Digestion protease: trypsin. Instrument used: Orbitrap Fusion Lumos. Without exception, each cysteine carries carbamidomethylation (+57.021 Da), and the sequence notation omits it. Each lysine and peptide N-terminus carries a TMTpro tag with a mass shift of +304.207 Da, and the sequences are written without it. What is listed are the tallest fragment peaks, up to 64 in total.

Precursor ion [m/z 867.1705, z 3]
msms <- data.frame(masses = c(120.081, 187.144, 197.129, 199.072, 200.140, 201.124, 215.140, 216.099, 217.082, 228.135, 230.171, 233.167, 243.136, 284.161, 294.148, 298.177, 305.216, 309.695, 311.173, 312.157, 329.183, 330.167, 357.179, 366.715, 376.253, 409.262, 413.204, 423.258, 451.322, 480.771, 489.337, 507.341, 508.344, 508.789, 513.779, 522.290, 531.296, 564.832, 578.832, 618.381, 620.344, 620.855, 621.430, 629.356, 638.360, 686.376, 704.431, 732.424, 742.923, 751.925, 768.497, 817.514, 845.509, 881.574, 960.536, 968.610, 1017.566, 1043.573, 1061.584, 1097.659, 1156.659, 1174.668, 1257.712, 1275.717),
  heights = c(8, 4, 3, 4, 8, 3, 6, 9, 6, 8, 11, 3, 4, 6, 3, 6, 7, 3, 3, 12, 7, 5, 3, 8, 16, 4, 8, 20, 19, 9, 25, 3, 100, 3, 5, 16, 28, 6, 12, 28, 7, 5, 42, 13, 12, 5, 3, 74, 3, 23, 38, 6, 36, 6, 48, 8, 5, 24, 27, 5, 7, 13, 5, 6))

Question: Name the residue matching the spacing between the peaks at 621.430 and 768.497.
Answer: The spacing comes out at 147.067. That corresponds to phenylalanine (F), residue mass 147.068.

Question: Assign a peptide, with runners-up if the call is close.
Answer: AIENIDTLTNLESLFLGK
Estimated probability: 0.99

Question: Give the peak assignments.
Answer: 508.34 y2 | 732.42 b4 | 960.54 b6 | 621.43 y3 | 768.50 y4 | 845.51 b5 | 618.38 b3 | 1061.58 b7 | 489.34 b2 | 1043.57 b7-18 | 451.32 y1 | 376.25 b1 | 1174.67 b8 | 312.16 int(IDT-18) | 216.10 int(TN) | 968.61 y6 | 120.08 immonium F | 200.14 int(NI-28) | 228.14 int(NI) | 329.18 int(LTN) | 305.22 cleaved tag | 1156.66 b8-18 | 217.08 int(DT) | 817.51 a5 | 881.57 y5 | 1275.72 b9 | 215.14 int(TL) | 330.17 int(IDT) | 1097.66 y7 | 1257.71 b9-18 | 199.07 int(DT-18) | 187.14 int(TL-28) | 243.14 int(IE) | 704.43 a4 | 197.13 int(TL-18) | 311.17 int(LTN-18) | 357.18 int(IEN) | 201.12 int(SL)